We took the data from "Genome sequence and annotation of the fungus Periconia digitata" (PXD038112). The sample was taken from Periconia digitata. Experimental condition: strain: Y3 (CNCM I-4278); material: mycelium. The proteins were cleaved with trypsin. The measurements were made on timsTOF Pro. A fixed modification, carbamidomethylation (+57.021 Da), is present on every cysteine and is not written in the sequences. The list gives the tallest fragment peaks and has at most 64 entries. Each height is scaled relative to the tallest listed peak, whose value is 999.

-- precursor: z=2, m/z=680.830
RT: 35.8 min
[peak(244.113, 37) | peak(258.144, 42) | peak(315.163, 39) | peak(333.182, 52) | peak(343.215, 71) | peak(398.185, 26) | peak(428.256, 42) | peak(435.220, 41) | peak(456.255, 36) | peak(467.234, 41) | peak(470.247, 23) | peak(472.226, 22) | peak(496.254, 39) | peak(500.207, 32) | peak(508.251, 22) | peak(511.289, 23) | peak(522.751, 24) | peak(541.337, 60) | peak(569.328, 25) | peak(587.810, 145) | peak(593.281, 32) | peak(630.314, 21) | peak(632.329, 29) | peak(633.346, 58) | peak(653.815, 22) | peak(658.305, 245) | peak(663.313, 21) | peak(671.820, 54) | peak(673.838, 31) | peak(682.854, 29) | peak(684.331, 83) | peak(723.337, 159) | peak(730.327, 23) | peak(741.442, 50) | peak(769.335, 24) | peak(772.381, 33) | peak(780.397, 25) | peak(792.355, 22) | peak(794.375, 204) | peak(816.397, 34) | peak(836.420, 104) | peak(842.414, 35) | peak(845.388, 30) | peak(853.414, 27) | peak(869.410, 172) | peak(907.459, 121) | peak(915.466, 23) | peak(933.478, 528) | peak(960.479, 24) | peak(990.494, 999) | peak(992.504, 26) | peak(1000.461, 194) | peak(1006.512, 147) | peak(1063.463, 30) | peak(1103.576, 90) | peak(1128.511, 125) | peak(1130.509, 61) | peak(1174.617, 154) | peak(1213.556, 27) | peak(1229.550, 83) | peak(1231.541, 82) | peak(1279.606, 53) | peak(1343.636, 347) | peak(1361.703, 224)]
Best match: APLGMVDQGMQTL
How sure: firm
PTMs: none
Chemical formula: C57H97N15O19S2
Explained intensity: 17%
Bonds covered: 7 of 12
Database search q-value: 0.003
Protein: WD40 repeat-like protein (PDIGIT_LOCUS4540, A0A9W4UAS0)
Location: 113-125
Taxon: Periconia digitata
Precursor neutral mass: 1359.645 Da
Order not shown by the fragments: A1-M5, Q8-G9
Marked peaks: 792.355 -> y7 | 470.247 -> b5 | 684.331 -> b7 | 869.410 -> b9 | 1000.461 -> b10 | 1128.511 -> b11 | 1229.550 -> b12 | 794.375 -> b8-18 | 671.820 -> precursor-18^2+